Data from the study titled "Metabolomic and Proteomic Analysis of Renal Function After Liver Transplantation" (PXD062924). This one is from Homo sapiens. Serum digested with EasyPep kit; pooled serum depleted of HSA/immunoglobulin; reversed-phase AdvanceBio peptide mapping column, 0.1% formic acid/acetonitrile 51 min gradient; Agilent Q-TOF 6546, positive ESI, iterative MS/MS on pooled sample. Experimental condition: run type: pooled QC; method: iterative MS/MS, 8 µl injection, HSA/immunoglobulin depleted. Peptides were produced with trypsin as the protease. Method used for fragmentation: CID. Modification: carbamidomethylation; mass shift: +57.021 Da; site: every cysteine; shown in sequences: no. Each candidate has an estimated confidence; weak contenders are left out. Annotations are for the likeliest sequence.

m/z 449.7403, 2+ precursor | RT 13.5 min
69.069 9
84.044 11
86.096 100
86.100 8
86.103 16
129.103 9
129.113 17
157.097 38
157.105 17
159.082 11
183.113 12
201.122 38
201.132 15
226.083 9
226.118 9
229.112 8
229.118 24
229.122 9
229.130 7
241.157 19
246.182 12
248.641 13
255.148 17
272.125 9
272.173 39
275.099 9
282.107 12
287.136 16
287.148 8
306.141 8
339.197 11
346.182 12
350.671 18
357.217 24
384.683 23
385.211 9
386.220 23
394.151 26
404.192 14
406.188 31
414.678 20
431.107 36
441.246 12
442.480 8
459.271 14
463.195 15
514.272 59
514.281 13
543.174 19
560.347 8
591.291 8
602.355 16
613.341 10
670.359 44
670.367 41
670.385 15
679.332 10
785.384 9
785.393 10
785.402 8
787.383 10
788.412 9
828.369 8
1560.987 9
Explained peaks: 272.173 y2 +PR | 386.220 y3 +N | 514.272 y4 +Q | 613.341 y5 +V | 670.367 y6 +G | 785.393 y7 +D | 229.118 b2 +LD | 385.211 b4 +GV | 255.148 y2-NH3 | 384.683 y7-NH3(2+) | 201.122 a2 | 357.217 a4 | 272.125 int DGV | 84.044 immonium Q-NH3 | 86.096 immonium L/I | 129.113 immonium R
Shortlist:
#1 LDGVQNPR | very strong, 99%
Formula: C37H63N13O13; Calculated monoisotopic mass: 897.4668 Da; Precursor mass error: -0.9 ppm; Explained intensity: 40%; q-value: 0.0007; Species: Homo sapiens; Termini: one end was not made by the enzyme; Order taken from the database: P7-R8